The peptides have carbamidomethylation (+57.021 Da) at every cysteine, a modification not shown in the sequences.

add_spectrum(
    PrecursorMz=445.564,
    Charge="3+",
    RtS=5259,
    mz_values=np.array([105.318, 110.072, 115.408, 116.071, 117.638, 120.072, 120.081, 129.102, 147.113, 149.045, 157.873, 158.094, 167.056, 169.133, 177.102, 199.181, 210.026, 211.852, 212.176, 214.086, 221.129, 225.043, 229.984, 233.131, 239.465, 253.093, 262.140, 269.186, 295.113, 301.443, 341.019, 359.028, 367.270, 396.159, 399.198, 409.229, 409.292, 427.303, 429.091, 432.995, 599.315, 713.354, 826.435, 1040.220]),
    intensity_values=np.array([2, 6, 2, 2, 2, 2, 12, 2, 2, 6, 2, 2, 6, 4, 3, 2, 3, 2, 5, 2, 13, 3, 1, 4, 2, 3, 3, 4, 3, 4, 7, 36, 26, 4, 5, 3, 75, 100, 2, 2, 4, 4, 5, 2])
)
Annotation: [(110.072, "Imm-H"), (120.081, "Imm-F"), (129.102, "y1-H2O"), (147.113, "y1"), (221.129, "a2"), (262.140, "y2"), (396.159, "b3"), (399.198, "y3"), (599.315, "y5"), (713.354, "y6"), (826.435, "y7")]
Peptide candidates:
1. TFM[Oxidation]LINSLHDK [0.99]
Mods: oxidation on M3; Chemical formula: C59H95N15O18S; Theoretical neutral mass: 1333.6700 Da; Order taken from the database: T1-M3, S7-L8

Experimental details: Derived from Sus scrofa domesticus. Enzyme: trypsin. Instrument: Q Exactive HF, HCD.